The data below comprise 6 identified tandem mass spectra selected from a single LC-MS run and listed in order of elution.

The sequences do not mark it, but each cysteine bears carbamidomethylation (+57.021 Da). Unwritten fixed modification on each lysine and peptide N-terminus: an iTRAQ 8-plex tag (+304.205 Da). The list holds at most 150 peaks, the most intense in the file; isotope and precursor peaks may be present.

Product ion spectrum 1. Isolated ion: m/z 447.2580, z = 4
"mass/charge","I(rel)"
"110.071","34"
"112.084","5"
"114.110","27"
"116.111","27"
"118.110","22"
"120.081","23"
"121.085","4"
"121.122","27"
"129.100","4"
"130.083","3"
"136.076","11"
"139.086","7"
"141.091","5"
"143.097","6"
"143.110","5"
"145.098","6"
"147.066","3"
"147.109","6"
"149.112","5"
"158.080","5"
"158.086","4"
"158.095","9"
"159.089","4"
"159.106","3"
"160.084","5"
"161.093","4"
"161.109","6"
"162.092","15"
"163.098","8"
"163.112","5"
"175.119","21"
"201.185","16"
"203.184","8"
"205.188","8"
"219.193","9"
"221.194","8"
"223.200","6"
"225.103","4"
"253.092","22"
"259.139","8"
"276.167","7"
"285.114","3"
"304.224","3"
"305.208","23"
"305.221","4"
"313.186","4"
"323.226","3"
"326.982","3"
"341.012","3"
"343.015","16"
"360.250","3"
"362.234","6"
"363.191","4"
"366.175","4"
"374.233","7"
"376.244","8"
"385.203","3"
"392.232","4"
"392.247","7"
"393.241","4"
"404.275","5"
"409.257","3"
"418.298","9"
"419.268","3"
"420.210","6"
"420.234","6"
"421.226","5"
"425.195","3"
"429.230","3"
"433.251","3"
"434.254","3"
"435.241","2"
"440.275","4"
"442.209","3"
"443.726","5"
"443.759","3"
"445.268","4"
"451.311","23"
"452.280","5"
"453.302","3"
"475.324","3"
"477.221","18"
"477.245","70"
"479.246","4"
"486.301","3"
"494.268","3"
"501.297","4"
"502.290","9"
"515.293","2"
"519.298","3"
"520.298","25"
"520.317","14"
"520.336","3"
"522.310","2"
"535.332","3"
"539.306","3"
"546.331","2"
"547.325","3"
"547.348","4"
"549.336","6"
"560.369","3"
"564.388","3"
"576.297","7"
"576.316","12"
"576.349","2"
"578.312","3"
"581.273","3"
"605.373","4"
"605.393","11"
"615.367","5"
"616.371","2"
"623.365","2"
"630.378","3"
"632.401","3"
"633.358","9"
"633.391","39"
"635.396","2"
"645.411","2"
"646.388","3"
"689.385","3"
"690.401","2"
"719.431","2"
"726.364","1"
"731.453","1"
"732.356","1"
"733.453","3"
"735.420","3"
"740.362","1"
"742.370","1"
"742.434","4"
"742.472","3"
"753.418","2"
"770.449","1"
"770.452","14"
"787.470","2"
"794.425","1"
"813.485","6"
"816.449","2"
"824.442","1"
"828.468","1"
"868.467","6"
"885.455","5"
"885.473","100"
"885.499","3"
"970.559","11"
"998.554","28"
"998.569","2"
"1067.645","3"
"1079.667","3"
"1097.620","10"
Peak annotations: 110.071 -> imm(H); 114.110 -> reporter; 116.111 -> reporter; 118.110 -> reporter; 121.122 -> reporter; 158.095 -> y1-17; 175.119 -> y1; 253.092 -> internal HD; 259.139 -> y2-17; 276.167 -> y2; 392.247 -> b1; 477.245 -> y5; 502.290 -> b2-18; 520.298 -> b2; 576.316 -> y6; 605.393 -> a3; 615.367 -> b3-18; 616.371 -> b3-18 iso1; 633.391 -> b3; 646.388 -> b9-18^2+; 689.385 -> y7; 753.418 -> b4-17; 770.452 -> b4; 885.473 -> b5; 970.559 -> a6; 998.554 -> b6; 998.569 -> y10-18; 1097.620 -> b7
Best candidate: SQIHDIVLVGGSTR (prob. 99%)
Matched intensity: 48%
Cleavages seen: 11 of 13

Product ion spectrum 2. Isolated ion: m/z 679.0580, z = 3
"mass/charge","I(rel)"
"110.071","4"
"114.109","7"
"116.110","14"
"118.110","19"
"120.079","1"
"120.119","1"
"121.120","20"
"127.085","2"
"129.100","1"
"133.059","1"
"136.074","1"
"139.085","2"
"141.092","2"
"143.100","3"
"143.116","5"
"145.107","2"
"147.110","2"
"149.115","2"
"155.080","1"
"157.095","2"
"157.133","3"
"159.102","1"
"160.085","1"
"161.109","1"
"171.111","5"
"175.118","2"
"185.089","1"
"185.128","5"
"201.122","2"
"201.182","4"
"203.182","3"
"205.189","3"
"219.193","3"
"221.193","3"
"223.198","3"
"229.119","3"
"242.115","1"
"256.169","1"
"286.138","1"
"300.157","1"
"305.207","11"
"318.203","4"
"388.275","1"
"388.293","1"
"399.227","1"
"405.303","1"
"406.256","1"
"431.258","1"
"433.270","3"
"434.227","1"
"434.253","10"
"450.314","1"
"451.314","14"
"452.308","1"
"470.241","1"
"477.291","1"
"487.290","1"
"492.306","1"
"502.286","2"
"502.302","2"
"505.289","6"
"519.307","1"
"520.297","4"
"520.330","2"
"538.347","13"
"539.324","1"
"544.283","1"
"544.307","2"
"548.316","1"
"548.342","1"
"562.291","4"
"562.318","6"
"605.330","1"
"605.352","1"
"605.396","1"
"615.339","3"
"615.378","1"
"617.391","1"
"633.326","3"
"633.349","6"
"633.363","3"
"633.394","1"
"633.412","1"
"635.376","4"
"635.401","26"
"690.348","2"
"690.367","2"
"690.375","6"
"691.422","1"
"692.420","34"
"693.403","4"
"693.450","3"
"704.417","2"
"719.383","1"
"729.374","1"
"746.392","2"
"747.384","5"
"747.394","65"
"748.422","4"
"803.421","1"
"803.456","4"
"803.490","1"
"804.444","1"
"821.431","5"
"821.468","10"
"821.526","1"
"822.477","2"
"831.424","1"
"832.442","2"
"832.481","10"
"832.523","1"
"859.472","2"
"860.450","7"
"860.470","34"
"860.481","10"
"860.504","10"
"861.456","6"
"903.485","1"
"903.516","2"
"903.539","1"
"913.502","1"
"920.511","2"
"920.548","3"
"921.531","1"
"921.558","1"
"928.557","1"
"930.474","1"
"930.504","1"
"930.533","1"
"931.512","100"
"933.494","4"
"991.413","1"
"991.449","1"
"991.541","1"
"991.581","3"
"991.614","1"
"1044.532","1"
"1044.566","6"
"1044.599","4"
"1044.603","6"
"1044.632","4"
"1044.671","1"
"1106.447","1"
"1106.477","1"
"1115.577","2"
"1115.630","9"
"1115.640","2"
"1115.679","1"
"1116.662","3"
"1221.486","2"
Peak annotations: 114.109 -> reporter; 116.110 -> reporter; 118.110 -> reporter; 120.119 -> reporter; 121.120 -> reporter; 127.085 -> internal GP-28; 155.080 -> internal GP; 157.133 -> internal LA-28; 171.111 -> internal GL; 185.128 -> internal LA; 201.122 -> internal VE-28; 229.119 -> internal VE; 242.115 -> internal GPS; 286.138 -> internal VEG; 300.157 -> internal AVE; 318.203 -> y3^2+; 406.256 -> a1; 434.253 -> b1; 451.314 -> y1; 477.291 -> a2; 487.290 -> b2-18; 505.289 -> b2; 520.330 -> y2-18; 538.347 -> y2; 544.307 -> b3-18; 562.318 -> b3; 605.352 -> a4; 615.339 -> b4-18; 617.391 -> y3-18; 633.349 -> b4; 635.401 -> y3; 690.375 -> b5; 692.420 -> y4; 693.403 -> y12-17^2+; 729.374 -> b6-18; 747.394 -> b6; 803.456 -> y5-18; 804.444 -> y5-17; 821.468 -> y5; 822.477 -> y5 iso1; 832.481 -> a7; 860.481 -> b7; 903.516 -> y6-17; 913.502 -> b8-18; 920.548 -> y6; 921.558 -> y6 iso1; 931.512 -> b8; 991.581 -> y7; 1044.599 -> b9; 1115.640 -> b10
Best candidate: EAGAGGLAIAVEGPSK (prob. 99%)
Matched intensity: 63%
Cleavages seen: 15 of 15

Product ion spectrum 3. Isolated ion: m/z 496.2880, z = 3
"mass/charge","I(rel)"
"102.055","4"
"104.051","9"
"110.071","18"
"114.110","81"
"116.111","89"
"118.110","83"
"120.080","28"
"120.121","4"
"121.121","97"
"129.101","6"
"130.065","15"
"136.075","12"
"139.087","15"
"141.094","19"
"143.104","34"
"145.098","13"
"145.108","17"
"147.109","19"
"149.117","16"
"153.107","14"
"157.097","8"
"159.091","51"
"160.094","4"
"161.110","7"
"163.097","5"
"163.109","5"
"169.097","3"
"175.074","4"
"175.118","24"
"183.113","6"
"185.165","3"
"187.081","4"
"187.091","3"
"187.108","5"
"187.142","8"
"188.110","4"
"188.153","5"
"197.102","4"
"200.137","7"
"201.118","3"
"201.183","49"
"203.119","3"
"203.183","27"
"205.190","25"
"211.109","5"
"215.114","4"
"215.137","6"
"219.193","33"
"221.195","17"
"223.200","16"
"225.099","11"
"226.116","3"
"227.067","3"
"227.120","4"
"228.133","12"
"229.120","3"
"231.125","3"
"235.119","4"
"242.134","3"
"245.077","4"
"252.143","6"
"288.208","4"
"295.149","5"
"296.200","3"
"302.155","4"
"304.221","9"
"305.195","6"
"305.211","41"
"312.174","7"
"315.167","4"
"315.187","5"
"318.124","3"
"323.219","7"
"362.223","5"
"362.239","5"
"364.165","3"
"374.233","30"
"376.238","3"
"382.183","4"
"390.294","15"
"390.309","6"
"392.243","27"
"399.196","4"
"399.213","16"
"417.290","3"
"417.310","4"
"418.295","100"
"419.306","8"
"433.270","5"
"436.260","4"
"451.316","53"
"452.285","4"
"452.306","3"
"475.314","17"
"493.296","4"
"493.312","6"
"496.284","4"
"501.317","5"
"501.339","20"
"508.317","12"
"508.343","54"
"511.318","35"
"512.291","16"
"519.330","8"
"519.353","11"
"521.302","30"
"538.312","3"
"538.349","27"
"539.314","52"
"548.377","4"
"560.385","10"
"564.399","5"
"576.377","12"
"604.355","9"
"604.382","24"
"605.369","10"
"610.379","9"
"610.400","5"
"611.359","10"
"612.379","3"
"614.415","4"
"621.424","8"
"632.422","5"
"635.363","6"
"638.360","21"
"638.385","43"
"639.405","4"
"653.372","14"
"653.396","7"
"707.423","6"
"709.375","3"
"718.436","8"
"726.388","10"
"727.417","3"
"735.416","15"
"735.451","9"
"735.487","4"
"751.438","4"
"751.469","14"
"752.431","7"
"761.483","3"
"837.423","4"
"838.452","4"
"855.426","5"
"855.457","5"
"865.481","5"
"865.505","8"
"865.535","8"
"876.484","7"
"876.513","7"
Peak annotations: 102.055 -> imm(E); 110.071 -> imm(H); 114.110 -> reporter; 116.111 -> reporter; 118.110 -> reporter; 120.121 -> reporter; 121.121 -> reporter; 175.118 -> y1; 295.149 -> y2-17; 305.211 -> tag ion; 312.174 -> y2; 382.183 -> y3-17; 390.294 -> a1; 399.213 -> y3; 418.295 -> b1; 496.284 -> p^3+; 501.339 -> b2-18; 512.291 -> y4; 519.353 -> b2; 611.359 -> y5; 614.415 -> b3-18; 632.422 -> b3; 726.388 -> y6; 837.423 -> y7-18; 855.426 -> y7; 876.484 -> b5
Best candidate: ITLEDVISHR (prob. 99%)
Matched intensity: 33%
Cleavages seen: 9 of 9

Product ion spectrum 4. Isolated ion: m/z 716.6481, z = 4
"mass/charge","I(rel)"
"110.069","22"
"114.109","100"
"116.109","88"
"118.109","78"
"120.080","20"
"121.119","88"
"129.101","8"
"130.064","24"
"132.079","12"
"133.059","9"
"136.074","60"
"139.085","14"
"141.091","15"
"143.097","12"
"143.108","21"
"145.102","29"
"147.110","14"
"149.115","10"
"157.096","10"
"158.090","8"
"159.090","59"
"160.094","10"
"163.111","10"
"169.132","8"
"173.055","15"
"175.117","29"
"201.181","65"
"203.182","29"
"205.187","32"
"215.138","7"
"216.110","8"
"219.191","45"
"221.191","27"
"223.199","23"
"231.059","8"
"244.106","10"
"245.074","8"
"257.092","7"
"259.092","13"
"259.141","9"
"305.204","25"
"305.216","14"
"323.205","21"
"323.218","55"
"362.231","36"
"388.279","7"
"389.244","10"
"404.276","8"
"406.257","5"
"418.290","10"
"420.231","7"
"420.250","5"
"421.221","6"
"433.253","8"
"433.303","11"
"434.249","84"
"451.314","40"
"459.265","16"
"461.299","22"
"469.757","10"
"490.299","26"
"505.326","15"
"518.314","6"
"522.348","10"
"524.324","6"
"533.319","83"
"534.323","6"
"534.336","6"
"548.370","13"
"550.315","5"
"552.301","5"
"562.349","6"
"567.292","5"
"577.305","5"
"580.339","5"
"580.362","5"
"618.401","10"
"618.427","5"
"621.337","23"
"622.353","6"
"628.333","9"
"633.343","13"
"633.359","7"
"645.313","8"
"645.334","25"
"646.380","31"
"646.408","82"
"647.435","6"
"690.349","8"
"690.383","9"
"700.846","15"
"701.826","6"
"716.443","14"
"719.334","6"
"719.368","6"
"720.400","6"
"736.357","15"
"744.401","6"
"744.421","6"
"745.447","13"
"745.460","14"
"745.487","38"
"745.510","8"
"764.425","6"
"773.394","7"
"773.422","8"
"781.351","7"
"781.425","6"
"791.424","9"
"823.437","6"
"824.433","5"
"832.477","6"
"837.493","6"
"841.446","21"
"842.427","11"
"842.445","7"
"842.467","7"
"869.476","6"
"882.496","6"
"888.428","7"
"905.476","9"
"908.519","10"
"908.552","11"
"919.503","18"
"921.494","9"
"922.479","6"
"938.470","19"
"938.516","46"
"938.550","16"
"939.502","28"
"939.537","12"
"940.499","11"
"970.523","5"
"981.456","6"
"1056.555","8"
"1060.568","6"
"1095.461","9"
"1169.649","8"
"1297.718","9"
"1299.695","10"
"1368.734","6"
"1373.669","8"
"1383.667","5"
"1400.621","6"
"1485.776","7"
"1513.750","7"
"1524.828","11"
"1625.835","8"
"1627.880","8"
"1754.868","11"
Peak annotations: 114.109 -> reporter; 116.109 -> reporter; 118.109 -> reporter; 121.119 -> reporter; 136.074 -> imm(Y); 158.090 -> y1-17; 175.117 -> y1; 406.257 -> a1; 434.249 -> b1; 459.265 -> y4; 469.757 -> y9^2+; 505.326 -> a2; 533.319 -> b2; 534.323 -> b2 iso1; 618.401 -> a3; 645.334 -> y6; 646.408 -> b3; 744.401 -> y7; 745.487 -> b4; 823.437 -> y8-18; 841.446 -> y8; 842.445 -> y8 iso1; 908.552 -> b5; 921.494 -> y9-17; 938.516 -> y9
Best candidate: EVIVYLDDNQKPPVGEGLNR (prob. 99%)
Matched intensity: 37%
Cleavages seen: 11 of 19

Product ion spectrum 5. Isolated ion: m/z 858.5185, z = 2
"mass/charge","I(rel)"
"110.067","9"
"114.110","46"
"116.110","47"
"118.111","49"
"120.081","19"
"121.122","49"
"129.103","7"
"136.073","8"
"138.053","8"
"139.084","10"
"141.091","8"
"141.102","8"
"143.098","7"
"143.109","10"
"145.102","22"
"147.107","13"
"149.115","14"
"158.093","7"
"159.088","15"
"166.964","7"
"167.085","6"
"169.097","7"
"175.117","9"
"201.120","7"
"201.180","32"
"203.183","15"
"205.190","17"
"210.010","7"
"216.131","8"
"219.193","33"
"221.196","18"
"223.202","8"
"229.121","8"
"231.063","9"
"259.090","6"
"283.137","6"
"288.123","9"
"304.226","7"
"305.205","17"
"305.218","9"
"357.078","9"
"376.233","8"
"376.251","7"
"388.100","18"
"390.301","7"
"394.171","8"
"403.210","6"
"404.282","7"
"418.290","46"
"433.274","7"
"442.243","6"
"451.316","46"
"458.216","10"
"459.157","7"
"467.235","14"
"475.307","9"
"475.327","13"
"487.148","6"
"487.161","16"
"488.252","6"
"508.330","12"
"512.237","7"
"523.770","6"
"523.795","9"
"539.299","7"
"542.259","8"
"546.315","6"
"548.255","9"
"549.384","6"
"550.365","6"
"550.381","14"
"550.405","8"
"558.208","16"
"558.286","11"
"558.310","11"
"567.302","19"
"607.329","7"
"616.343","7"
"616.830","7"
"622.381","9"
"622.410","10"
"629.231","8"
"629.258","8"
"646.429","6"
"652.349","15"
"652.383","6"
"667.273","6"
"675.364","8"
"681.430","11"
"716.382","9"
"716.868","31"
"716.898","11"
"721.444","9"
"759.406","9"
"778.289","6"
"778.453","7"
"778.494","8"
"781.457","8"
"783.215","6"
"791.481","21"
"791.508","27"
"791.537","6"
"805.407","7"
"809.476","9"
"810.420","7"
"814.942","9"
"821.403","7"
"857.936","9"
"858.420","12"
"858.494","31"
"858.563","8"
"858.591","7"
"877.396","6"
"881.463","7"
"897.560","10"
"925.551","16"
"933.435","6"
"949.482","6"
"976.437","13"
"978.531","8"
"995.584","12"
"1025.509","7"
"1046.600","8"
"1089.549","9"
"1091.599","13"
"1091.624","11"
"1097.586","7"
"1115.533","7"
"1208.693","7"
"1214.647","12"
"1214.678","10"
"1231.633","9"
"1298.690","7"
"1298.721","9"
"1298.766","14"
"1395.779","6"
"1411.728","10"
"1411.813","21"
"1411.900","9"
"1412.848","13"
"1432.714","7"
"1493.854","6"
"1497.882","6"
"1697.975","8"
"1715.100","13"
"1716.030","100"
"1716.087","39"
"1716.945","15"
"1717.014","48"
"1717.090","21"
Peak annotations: 114.110 -> reporter; 116.110 -> reporter; 118.111 -> reporter; 121.122 -> reporter; 390.301 -> a1; 418.290 -> b1; 451.316 -> y1; 475.327 -> b2; 508.330 -> y2; 622.381 -> b3; 721.444 -> b4; 791.481 -> y5; 925.551 -> b6; 978.531 -> y7-17; 995.584 -> y7; 1091.624 -> b8-18; 1208.693 -> b9; 1298.721 -> y10
Best candidate: IGFVGFPSVGK (prob. 99%)
Matched intensity: 22%
Cleavages seen: 7 of 10

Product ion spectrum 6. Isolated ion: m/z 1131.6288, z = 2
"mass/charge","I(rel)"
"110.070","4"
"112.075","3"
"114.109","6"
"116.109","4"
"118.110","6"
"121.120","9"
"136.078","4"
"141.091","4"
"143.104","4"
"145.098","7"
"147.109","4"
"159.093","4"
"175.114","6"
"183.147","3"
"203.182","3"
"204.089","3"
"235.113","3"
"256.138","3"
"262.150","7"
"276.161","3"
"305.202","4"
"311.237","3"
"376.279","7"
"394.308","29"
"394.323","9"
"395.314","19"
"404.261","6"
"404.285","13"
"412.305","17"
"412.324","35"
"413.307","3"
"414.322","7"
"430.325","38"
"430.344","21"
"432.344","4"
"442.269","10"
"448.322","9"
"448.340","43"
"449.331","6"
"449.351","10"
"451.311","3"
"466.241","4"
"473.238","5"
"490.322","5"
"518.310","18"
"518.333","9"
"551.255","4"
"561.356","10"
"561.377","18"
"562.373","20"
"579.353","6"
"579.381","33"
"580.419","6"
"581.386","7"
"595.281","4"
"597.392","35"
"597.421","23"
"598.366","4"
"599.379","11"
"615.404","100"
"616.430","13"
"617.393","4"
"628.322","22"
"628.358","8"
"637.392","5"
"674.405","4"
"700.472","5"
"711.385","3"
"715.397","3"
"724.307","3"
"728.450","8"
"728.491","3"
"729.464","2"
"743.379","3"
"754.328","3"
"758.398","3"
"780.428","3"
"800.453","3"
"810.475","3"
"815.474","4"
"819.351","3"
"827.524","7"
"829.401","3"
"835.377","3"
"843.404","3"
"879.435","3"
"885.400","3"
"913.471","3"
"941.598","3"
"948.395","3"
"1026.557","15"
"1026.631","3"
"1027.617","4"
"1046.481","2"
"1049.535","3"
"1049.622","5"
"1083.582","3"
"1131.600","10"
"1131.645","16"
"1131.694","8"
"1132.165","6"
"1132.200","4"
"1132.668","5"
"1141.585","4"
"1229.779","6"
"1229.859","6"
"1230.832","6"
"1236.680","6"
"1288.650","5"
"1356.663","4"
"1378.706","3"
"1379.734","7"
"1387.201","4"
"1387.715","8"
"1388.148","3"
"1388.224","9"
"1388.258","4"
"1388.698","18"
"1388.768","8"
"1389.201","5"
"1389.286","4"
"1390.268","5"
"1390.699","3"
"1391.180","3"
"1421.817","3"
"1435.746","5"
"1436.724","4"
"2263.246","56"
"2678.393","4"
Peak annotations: 114.109 -> reporter; 116.109 -> reporter; 118.110 -> reporter; 121.120 -> reporter; 376.279 -> a1; 404.285 -> b1; 442.269 -> y4; 490.322 -> a2; 518.333 -> b2; 728.450 -> b4; 743.379 -> y7; 827.524 -> b5; 913.471 -> y9; 1026.557 -> y10; 1141.585 -> y11; 1236.680 -> b8; 1288.650 -> y12; 1435.746 -> y13
Best candidate: VNPIVFFDIAVDGEPLGR (prob. 90%)
Matched intensity: 11%
Cleavages seen: 10 of 17

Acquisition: Biological source: Felis catus. The sample: time: 7 days post-infection. The sample was digested using trypsin. The instrument was TripleTOF 5600.